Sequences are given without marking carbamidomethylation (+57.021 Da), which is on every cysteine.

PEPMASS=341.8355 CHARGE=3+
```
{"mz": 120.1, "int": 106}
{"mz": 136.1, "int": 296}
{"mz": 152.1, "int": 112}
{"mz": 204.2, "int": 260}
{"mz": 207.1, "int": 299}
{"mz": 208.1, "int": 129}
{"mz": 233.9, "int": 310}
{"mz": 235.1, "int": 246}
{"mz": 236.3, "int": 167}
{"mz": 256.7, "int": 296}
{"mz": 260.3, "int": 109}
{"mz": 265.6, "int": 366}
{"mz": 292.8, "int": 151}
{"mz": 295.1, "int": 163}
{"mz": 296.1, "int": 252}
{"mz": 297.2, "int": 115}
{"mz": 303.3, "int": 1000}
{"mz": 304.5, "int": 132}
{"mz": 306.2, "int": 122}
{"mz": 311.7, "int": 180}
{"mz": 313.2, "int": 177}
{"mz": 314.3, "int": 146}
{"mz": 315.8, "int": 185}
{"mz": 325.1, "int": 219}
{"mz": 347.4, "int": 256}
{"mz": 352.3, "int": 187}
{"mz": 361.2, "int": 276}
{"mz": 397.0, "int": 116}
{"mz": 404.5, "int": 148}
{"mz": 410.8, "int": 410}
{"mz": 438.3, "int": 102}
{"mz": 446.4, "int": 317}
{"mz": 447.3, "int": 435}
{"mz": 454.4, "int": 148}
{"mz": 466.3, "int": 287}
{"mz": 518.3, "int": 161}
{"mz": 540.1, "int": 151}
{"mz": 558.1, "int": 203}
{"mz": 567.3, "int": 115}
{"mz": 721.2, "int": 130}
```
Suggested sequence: EHGSFYVGK (confidence 95%)
Modified residues: none
Molecular formula: C47H66N12O14
Error: +2.5 ppm
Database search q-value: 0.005
Neutral mass: 1022.485 Da
Fragment matches:
204.2 y2
303.3 y3
466.3 y4
233.9 y4++
558.1 b5
721.2 b6
361.2 b6++
410.8 b7++
306.2 b3-H2O
352.3 b6-H2O++
296.1 a3
120.1 immonium F
136.1 immonium Y

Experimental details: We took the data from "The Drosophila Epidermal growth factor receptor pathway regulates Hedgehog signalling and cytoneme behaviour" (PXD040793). The sample was prepared from Drosophila melanogaster. Sample details: material: whole larvae; genotype: act-Gal4, Gal80ts > UAS-Ihog-RFP; treatment: RFP-Trap pull-down of Ihog-RFP; time: 18 h transgene expression; extract: RFP-Trap immunoprecipitate. Proteins were cut into peptides with trypsin. Run on LTQ Orbitrap Velos, fragmented with CID. Fragments were measured at unit resolution, so match them within 0.5 m/z.